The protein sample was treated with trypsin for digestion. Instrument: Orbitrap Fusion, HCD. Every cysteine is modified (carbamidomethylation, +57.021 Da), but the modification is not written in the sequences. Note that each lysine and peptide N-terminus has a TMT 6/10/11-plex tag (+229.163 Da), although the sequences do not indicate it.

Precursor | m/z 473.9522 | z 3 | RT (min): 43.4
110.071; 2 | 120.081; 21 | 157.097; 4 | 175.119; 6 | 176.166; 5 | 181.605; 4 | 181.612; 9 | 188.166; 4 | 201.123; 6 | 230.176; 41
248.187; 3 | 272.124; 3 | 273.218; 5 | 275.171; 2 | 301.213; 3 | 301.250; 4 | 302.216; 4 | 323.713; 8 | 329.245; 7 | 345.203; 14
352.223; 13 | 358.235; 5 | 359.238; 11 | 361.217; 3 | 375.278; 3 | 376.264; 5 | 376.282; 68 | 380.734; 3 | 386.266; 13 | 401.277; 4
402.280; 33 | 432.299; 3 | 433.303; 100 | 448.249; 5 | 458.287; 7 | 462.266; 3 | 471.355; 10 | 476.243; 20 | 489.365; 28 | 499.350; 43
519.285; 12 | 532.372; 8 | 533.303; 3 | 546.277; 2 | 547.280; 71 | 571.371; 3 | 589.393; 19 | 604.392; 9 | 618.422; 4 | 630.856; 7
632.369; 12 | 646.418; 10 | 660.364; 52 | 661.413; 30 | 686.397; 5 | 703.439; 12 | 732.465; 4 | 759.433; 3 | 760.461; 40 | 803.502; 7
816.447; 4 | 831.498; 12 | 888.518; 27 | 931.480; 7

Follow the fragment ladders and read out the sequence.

Converting the precursor at m/z 473.9522 (3+) to neutral mass gives 1418.835 Da.

The y series goes from the C-terminus, and its starting value is water plus a proton (19.018):
y1 376.282: +357.264 = K(+229.16)
y2 489.365: +113.083 = L/I
y3 604.392: +115.027 = D
y4 661.413: +57.021 = G
Taking the last y ion from MH+ leaves 758.43 = residues left unassigned

b series from the N-terminal end, starting value H+ (1.007):
b1 345.203: +344.196 = D with the terminal +229.16
b2 476.243: +131.040 = M
b3 547.280: +71.037 = A
b4 660.364: +113.084 = L/I
b5 759.433: +99.069 = V
b6 816.447: +57.014 = G
b7 931.480: +115.033 = D
Whole peptide (MH+, less water) minus the last b ion: 470.35 = possibly K(+229.16) + L/I

The matching peptide is DMALVGDIK; 1418.821 Da is its calculated mass. These steps cannot tell L from I.

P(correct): 99%
Peak assignments: 376.282 y1, 489.365 y2, 604.392 y3, 661.413 y4, 345.203 b1, 476.243 b2, 547.280 b3, 660.364 b4, 759.433 b5, 816.447 b6, 931.480 b7, 471.355 y2-18, 448.249 a2, 519.285 a3, 632.369 a4